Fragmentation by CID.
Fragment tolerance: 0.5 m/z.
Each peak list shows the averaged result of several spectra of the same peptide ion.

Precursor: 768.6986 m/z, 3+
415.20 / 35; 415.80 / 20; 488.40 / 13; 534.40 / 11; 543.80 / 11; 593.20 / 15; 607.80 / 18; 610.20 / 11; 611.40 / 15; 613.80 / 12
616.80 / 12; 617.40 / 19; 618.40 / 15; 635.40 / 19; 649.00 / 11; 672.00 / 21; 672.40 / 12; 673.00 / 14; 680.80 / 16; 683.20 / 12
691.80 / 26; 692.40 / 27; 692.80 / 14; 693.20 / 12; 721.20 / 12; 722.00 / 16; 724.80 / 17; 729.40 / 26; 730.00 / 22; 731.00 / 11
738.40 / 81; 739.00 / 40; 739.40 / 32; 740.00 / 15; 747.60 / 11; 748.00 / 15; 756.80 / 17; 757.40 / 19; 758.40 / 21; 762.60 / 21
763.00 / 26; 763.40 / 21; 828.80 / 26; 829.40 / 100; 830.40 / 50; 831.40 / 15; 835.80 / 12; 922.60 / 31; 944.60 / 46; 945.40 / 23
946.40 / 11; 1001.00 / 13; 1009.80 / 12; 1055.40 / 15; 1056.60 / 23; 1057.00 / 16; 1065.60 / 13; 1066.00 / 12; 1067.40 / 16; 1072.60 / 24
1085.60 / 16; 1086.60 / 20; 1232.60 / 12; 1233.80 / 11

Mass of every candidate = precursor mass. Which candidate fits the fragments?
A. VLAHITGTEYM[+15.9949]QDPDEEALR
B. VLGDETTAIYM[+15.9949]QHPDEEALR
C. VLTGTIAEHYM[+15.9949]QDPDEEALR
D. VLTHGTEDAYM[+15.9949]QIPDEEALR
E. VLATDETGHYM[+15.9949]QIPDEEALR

A fits best.

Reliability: 0.99
Peak labels: 829.40: y7, 738.40: b13++, 830.40: y7 iso1, 944.60: y8, 415.20: y7++, 922.60: b9, 763.00: p-H2O+++, 691.80: y11++, 1072.60: y9, 945.40: y8 iso1, 635.40: b6, 617.40: y5, 680.80: b12++, 1085.60: b10, 488.40: y4, 1065.60: b19++, 1232.60: b11, 616.80: b11++, 534.40: b5